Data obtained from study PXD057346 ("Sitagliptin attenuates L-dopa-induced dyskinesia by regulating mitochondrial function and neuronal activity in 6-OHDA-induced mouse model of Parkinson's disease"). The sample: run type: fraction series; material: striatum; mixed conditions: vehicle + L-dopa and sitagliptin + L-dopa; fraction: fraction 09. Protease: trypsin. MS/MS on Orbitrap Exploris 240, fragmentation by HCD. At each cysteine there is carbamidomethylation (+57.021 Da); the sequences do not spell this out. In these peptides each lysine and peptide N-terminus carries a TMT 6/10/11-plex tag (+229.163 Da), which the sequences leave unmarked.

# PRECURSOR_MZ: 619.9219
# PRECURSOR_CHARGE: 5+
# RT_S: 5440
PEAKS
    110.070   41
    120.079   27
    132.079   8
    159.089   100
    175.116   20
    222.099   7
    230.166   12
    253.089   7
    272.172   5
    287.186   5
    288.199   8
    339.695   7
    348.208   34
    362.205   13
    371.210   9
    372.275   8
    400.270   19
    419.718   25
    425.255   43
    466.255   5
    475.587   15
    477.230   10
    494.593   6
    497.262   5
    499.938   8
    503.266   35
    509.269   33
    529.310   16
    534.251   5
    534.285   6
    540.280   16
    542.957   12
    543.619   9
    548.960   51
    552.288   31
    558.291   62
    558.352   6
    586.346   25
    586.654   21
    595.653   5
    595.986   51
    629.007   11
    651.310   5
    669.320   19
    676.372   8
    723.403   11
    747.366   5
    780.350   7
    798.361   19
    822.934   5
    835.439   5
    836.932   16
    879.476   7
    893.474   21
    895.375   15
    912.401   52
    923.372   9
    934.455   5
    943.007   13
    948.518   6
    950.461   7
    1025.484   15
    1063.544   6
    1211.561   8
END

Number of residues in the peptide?
21 residues long.

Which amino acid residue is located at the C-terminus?
R, that is, arginine.

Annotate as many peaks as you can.
y1+ +R at 175.116 | y2+ +L at 288.199 | y3+ +H at 425.255 | y4+ +D at 540.280 | y5+ +E at 669.320 | y6+ +E at 798.361 | y7+ +N at 912.401 | y8+ +I at 1025.484 | y9+ +W at 1211.561 | b1+ +G at 287.186 | b2+ +I at 400.270 | b3+ +W at 586.346 | b4+ +H at 723.403 | b4++ at 362.205 | b5++ +N(deam) at 419.718 | b6++ +D at 477.230 | b7++ +N at 534.251 | b8+++ +K at 475.587 | b9+++ +T at 509.269 | b10++ +F at 836.932 | b10+++ at 558.291 | b11++ +L at 893.474 | b11+++ at 595.986 | b12++ +V at 943.007 | b12+++ at 629.007 | y5-H2O+ at 651.310 | y6-H2O+ at 780.350 | y7-NH3+ at 895.375 | y15-NH3++ at 1063.544 | a2+ at 372.275 | a3+ at 558.352 | internal-HN(deam) at 253.089 | imm. H at 110.070 | imm. F at 120.079 | imm. W at 159.089 | cleaved tag at 230.166

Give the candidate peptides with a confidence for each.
{"GIWHN(deam)DNKTFLVWINEEDHLR": 0.95}

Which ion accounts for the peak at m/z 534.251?
That peak, m/z 534.251, is b7++: the first 7 residues (GIWHNDN), charge 2+.

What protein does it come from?
Creatine kinase B-type (Ckb, Q04447), residues 216 to 236.

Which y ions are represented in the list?
y1, y2, y3, y4, y5, y6, y7, y8 and y9.

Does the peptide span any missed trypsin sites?
1, on the C-terminal side of K8.